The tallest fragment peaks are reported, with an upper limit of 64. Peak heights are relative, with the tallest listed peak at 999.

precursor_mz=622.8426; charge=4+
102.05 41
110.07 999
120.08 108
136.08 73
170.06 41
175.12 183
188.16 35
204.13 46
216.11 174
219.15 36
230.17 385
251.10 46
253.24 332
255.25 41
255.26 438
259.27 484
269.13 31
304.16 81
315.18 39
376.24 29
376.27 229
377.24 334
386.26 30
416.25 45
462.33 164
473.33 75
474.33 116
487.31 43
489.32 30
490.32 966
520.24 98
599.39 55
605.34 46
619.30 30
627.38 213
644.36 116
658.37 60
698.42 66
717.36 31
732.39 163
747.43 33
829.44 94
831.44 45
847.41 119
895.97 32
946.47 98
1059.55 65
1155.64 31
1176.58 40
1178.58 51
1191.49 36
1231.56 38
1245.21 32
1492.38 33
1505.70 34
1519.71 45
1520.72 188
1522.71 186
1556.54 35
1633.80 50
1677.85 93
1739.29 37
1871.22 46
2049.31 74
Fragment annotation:
mz,ion
175.12,y1 +R
304.16,y2 +E
520.24,y4 +SE
619.30,y5 +V
732.39,y6 +I
847.41,y7 +D
1677.85,y13
895.97,y14²⁺ +L
377.24,b1 +(tmt)-F
490.32,b2 +L
627.38,b3 +H
698.42,b4 +A
1155.64,b9
462.33,a2
599.39,a3
487.31,internal K(tmt)E
717.36,internal DK(tmt)ED
102.05,immonium E
110.07,immonium H
120.08,immonium F
230.17,whole tag
Assignment: (tmt)-FLHALGATDK(tmt)EDIVSEER 0.99
Modified residues: a TMT 6/10/11-plex tag on the N-terminus and a TMT 6/10/11-plex tag on K10; Elemental formula: C104[13C]8H180N26[15N]2O35; Error: +1.5 ppm; Explained intensity: 52%; Taxon: Mytilus galloprovincialis

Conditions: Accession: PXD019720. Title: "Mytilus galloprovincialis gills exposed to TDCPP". The sample comes from Mytilus galloprovincialis. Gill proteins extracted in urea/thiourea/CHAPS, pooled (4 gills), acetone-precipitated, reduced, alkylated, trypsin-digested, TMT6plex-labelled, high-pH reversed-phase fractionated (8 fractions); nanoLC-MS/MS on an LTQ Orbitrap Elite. Sample details: run type: fraction series; material: gills; mixed conditions: control, solvent control (acetone) and TDCPP 10 µg/L at 7 and 28 days; extract: high pH reversed-phase peptide fraction; fraction: fraction 4. Protein digestion was performed with trypsin. Acquisition was done on LTQ Orbitrap Elite.